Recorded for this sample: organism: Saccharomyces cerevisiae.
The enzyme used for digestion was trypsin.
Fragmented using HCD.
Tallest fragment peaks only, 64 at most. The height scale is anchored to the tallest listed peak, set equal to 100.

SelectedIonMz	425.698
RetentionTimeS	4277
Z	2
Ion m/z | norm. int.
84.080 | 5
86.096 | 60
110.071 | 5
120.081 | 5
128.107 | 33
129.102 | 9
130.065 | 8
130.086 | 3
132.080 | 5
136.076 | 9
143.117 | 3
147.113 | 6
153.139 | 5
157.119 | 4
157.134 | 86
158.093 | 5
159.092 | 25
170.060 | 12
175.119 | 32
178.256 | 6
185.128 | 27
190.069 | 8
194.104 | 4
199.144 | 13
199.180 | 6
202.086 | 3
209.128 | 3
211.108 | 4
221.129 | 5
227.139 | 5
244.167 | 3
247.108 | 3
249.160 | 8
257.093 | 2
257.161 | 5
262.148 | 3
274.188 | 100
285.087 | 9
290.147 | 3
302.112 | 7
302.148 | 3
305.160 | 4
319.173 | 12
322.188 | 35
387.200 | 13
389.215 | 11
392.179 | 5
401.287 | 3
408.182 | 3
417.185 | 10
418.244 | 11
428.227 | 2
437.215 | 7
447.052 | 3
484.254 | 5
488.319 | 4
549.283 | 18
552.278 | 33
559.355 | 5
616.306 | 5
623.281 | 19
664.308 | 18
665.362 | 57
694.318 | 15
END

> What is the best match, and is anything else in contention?
1) WDMVGSR (99%)

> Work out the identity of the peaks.
158.09 (y1-NH3+); 159.09 (immonium W); 175.12 (y1+); 262.15 (y2+); 302.11 (b2+); 302.15 (y3-NH3+); 319.17 (y3+); 417.19 (parent-NH3++); 418.24 (y4+); 549.28 (y5+); 664.31 (y6+)

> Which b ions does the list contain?
b2.

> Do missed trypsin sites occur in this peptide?
Count: 0.

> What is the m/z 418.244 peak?
The ion at m/z 418.244 is y4+, corresponding to the last 4 residues (VGSR), charge 1+.